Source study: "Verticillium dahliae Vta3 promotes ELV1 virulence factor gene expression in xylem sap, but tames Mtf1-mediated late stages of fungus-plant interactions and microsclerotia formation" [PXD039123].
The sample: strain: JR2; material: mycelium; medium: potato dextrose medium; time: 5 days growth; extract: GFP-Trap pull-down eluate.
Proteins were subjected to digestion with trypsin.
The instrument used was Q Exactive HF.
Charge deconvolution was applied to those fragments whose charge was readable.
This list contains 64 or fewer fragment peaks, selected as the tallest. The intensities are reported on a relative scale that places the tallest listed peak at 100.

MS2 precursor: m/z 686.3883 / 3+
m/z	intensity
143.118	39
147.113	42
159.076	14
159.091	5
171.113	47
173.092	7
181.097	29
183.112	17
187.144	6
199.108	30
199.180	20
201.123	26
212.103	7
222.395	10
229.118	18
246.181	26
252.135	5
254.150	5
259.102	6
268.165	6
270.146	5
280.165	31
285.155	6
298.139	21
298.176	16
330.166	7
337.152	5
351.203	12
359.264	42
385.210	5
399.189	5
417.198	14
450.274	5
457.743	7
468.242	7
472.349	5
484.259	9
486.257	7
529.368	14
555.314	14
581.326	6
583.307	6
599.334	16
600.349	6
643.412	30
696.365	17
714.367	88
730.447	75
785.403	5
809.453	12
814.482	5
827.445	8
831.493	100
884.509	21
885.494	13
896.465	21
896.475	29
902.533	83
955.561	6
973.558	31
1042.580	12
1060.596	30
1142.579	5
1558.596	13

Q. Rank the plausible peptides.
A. {"VAPTVSTLDLSAATSNGLLVK": 0.99}

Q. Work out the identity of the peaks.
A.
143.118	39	a(2)
147.113	42	y(1)
159.076	14	SA internal
159.091	5	none
171.113	47	b(2)
173.092	7	AT internal
181.097	29	PT-H2O internal
183.112	17	TV-H2O internal
187.144	6	none
199.108	30	PT internal
199.180	20	none
201.123	26	TV internal
212.103	7	none
222.395	10	none
229.118	18	LD internal
246.181	26	y(2)
252.135	5	APT-H2O internal
254.150	5	none
259.102	6	SNG internal
268.165	6	b(3)
270.146	5	APT internal
280.165	31	PTV-H2O internal
285.155	6	NGL internal
298.139	21	none
298.176	16	PTV internal
330.166	7	TLD internal
337.152	5	none
351.203	12	b(4)-H2O
359.264	42	y(3)
385.210	5	PTVS internal
399.189	5	none
417.198	14	STLD internal
450.274	5	b(5)-H2O
457.743	7	none
468.242	7	none
472.349	5	y(4)
484.259	9	none
486.257	7	PTVST internal
529.368	14	y(5)
555.314	14	b(6)
581.326	6	none
583.307	6	none
599.334	16	none
600.349	6	none
643.412	30	y(6)
696.365	17	none
714.367	88	none
730.447	75	y(7)
785.403	5	none
809.453	12	none
814.482	5	none
827.445	8	none
831.493	100	y(8)
884.509	21	y(9)-H2O
885.494	13	y(9)-NH3
896.465	21	none
896.475	29	none
902.533	83	y(9)
955.561	6	y(10)-H2O
973.558	31	y(10)
1042.580	12	y(11)-H2O
1060.596	30	y(11)
1142.579	5	none
1558.596	13	none

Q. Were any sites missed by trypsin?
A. None.